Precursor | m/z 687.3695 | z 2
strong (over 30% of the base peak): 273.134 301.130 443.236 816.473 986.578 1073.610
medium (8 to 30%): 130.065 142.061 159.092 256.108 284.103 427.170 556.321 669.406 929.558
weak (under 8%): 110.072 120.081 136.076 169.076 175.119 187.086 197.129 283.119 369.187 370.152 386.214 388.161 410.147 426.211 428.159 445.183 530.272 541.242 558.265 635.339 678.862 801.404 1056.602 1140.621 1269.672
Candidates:
* NWSGIFIIGPNR, 0.99
Precursor mass error: -0.5 ppm | Neutral mass: 1372.724 Da
Labelled peaks:
120.08 → imm F
159.09 → imm W
175.12 → y1
273.13 → a2
283.12 → b2-H2O
284.10 → b2-NH3
301.13 → b2
369.19 → y3-NH3
370.15 → b3-H2O
386.21 → y3
388.16 → b3
426.21 → y4-NH3
427.17 → b4-H2O
428.16 → b4-NH3
443.24 → y4
445.18 → b4
530.27 → a5
541.24 → b5-NH3
556.32 → y5
558.27 → b5
669.41 → y6
678.86 → parent-NH3(2+)
816.47 → y7
929.56 → y8
986.58 → y9
1073.61 → y10

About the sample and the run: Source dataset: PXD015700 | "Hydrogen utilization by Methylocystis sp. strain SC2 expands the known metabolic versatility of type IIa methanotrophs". Derived from Methylocystis hydrogenophila. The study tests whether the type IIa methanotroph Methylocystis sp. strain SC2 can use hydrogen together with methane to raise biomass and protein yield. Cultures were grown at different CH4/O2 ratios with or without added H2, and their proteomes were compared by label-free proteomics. Conditions of this sample: strain: SC2; material: cells. Digest: trypsin. The measurements were made on Q Exactive.